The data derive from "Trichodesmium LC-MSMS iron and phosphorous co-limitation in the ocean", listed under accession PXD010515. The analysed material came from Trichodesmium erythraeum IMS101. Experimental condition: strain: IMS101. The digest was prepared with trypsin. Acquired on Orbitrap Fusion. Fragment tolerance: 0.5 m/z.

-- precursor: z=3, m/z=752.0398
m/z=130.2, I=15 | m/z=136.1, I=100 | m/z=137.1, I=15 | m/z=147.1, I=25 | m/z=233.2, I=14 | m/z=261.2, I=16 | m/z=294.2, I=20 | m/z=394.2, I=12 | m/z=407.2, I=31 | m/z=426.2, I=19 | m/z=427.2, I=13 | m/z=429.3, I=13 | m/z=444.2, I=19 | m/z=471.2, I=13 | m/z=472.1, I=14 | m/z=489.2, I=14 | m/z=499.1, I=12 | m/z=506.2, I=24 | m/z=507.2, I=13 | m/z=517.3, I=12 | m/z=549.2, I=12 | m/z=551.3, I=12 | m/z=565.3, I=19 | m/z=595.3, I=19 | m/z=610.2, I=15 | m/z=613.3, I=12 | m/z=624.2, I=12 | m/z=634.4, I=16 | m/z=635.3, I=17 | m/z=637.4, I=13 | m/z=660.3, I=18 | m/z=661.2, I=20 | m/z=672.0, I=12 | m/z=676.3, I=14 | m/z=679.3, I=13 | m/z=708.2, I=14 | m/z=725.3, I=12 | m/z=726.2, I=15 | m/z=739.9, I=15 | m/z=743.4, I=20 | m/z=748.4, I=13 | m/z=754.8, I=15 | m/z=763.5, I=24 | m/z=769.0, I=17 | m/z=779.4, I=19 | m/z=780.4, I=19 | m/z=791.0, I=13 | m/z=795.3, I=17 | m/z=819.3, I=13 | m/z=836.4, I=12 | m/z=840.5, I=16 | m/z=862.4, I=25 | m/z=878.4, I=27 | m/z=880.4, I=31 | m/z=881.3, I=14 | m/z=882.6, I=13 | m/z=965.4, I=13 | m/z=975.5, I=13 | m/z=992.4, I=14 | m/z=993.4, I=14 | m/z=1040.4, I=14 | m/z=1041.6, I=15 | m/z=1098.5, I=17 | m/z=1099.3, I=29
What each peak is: 147.1 y1, 294.2 y2, 407.2 y3, 506.2 y4, 634.4 y6, 763.5 y7, 878.4 y8, 1041.6 y9, 1098.5 y10, 565.3 b5, 779.4 b7, 880.4 b8, 862.4 b8-H2O, 975.5 b9-H2O, 965.4 a9, 136.1 Imm-Y, 881.3 b8 isotope
Peptide candidates:
* LAENHVDTLYGYDEGAVLFK	99%
Theoretical neutral mass: 2253.0954 Da
Precursor error: +1.0 ppm
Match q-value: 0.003
Source protein: Phosphoribosyl-AMP cyclohydrolase (Tery_2918, Q110I9)
Species: Trichodesmium erythraeum
Observed mass: 2253.098 Da
Residues the ladder does not order: L1-H5, V6-D7, L9-Y10, G15-A16